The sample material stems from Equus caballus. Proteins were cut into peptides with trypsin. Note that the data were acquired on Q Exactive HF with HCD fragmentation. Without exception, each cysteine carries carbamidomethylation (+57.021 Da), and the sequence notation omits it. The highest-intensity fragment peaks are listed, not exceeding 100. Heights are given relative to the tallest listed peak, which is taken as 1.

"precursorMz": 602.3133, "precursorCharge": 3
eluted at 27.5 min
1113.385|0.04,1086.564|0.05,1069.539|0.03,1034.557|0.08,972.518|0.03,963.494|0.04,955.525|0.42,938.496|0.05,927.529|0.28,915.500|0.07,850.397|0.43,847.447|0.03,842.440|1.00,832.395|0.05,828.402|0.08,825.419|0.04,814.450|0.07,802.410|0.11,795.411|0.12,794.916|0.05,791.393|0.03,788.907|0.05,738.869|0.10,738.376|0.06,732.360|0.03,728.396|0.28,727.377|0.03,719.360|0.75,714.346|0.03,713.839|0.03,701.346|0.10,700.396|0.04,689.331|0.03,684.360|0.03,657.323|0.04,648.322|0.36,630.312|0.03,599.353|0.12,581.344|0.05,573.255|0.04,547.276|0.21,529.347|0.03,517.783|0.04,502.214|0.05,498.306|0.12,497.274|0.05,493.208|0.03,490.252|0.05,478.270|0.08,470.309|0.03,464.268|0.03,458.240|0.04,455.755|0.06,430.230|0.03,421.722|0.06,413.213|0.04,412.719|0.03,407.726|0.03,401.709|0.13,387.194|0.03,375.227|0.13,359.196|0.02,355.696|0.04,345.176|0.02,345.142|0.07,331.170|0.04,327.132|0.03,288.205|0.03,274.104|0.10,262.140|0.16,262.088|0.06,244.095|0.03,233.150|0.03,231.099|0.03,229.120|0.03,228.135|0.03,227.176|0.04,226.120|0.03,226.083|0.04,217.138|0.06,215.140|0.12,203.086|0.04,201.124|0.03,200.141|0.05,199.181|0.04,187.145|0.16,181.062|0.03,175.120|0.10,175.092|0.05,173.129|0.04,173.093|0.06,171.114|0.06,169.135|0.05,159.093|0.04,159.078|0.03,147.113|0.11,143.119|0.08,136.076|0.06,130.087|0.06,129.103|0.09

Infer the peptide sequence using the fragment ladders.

Neutral precursor mass: 1803.918 Da, from m/z 602.3133 at charge 3+.

y fragments, read from the C-terminus, starting with one water and one proton (19.018):
y1 147.113: +128.095 = K
y2 262.140: +115.027 = D
y3 375.227: +113.087 = L/I
y4 490.252: +115.025 = D
y5 547.276: +57.024 = G
y6 648.322: +101.046 = T
y7 719.360: +71.038 = A
y8 850.397: +131.037 = M
y9 963.494: +113.097 = L/I
Remainder from the last y ion to MH+: 841.43 = a gap that this step does not resolve

The b ladder begins at 1.007 (a proton) and is read from the N-terminus:
b? 498.306: +497.299 = a gap that this step does not resolve
b? 599.353: +101.047 = T
b? 728.396: +129.043 = E
b? 842.440: +114.044 = N
b? 955.525: +113.085 = L/I
b? 1086.564: +131.039 = M

These singly charged ions give only part of the sequence: (497.299 Da)TENLMATGDLDK. Leu and Ile weigh the same, so both are written L.

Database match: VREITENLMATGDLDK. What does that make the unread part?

VREI accounts for the 497.299 gap (calc. 497.296).
Total: 1803.904 Da calculated, 1803.918 Da from the precursor.

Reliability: 0.98
Interpreted peaks:
mz,ion
147.11,y1
262.14,y2
375.23,y3
490.25,y4
547.28,y5
648.32,y6
719.36,y7
850.40,y8
963.49,y9
498.31,b4
599.35,b5
728.40,b6
842.44,b7
421.72,b7^2
955.53,b8
478.27,b8^2
1086.56,b9
129.10,y1-H2O
130.09,y1-NH3
630.31,y6-H2O
701.35,y7-H2O
832.40,y8-H2O
581.34,b5-H2O
355.70,b6-H2O^2
825.42,b7-NH3
412.72,b7-H2O^2
413.21,b7-NH3^2
938.50,b8-NH3
1069.54,b9-NH3
470.31,a4
814.45,a7
927.53,a8
159.08,int. TG
173.09,int. AT
175.09,int. MA-CO
187.15,int. IT-CO
200.14,int. NL-CO
201.12,int. DL-CO
203.09,int. MA
215.14,int. IT
226.08,int. EN-H2O
228.14,int. NL
229.12,int. DL
231.10,int. TE
244.10,int. EN
274.10,int. TGD
327.13,int. TEN-H2O
345.14,int. TEN